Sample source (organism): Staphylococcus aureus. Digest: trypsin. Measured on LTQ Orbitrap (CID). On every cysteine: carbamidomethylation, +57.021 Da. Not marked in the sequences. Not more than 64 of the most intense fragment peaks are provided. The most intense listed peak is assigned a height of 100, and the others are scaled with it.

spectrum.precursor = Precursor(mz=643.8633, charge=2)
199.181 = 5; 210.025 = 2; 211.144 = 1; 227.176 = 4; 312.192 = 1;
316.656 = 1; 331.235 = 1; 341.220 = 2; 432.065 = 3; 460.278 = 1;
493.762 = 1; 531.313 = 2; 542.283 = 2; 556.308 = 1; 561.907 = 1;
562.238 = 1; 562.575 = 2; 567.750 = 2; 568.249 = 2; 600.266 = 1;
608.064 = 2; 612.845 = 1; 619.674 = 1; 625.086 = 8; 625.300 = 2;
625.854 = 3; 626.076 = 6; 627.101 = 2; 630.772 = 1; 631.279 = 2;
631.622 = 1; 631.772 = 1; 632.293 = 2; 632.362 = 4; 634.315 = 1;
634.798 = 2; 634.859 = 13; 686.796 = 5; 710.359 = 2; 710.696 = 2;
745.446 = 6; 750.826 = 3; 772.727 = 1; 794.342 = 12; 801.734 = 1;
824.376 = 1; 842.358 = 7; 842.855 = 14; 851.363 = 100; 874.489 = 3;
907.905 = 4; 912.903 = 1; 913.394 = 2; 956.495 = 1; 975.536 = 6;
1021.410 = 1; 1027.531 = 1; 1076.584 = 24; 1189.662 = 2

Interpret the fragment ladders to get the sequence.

The precursor has m/z 643.8633 and charge 2+, which gives a neutral mass of 1285.712 Da.

Starting from water plus a proton (19.018), the y series reads from the C-terminus:
y ion 331.235: +312.217 = a gap consistent with R + R
y ion 460.278: +129.043 = E
y ion 531.313: +71.035 = A
y ion 632.362: +101.049 = T
y ion 745.446: +113.084 = L/I
y ion 874.489: +129.043 = E
y ion 975.536: +101.047 = T
y ion 1076.584: +101.048 = T
y ion 1189.662: +113.078 = L/I
Taking the last y ion from MH+ leaves 97.06 = P

Beginning at a proton (1.007), read the b ions from the N-terminus:
b2 211.144: +210.137 = perhaps L/I + P (order unknown)
b3 312.192: +101.048 = T
b5 542.283: +230.091 = perhaps E + T, or M + V (order unknown)
b ion 956.495: +414.212 = a gap, not read here
b ion 1027.531: +71.036 = A
From the last b ion to the whole peptide (MH+, less water): 241.18 = perhaps K + L/I (order unknown)

Reading, N- to C-terminus: PLTTELTAEA[gap 241.18] (unresolved stretches are given as masses). L = Leu or Ile.

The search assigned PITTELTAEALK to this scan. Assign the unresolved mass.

LK weighs 241.179, for the gap of 241.18.
Calculated mass 1285.713 Da; observed 1285.712 Da.

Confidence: 99%
Fragment annotation: 331.235 [y(3)]; 460.278 [y(4)]; 531.313 [y(5)]; 632.362 [y(6)]; 745.446 [y(7)]; 874.489 [y(8)]; 975.536 [y(9)]; 1076.584 [y(10)]; 1189.662 [y(11)]; 211.144 [b(2)]; 312.192 [b(3)]; 542.283 [b(5)]; 956.495 [b(9)]; 1027.531 [b(10)]; 634.859 [p-H2O^2+]